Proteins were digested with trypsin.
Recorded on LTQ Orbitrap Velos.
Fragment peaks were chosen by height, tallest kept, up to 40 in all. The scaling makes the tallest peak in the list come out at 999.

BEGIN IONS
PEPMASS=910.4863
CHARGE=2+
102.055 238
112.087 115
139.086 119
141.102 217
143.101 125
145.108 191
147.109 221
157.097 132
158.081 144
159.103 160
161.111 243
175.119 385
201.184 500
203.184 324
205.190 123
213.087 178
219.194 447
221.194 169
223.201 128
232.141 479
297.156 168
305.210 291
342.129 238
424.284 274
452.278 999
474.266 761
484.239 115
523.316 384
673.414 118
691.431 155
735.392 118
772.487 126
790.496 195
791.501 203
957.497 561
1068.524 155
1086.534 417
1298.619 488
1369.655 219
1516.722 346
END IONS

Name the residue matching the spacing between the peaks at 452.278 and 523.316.
The difference is 71.038, which corresponds to alanine (A), residue mass 71.037.

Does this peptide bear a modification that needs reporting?
Yes. To be listed: an iTRAQ 8-plex tag on the N-terminus.

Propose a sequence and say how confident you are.
1) (itraq8)-FAPDQPTVADIEGR [90%]

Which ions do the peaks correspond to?
452.278 [b1] | 474.266 [y4] | 957.497 [y9] | 232.141 [y2] | 175.119 [y1] | 523.316 [b2] | 305.210 [tag ion] | 424.284 [a1] | 102.055 [immonium E] | 1068.524 [y10-17] | 735.392 [b4] | 484.239 [internal PTVAD] | 112.087 [immonium R-17]

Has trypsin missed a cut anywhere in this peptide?
No site was missed.

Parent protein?
Association with the SNF1 complex (ASC) domain-containing protein (PHATRDRAFT_46289, B7G0Q5), residues 173 to 186.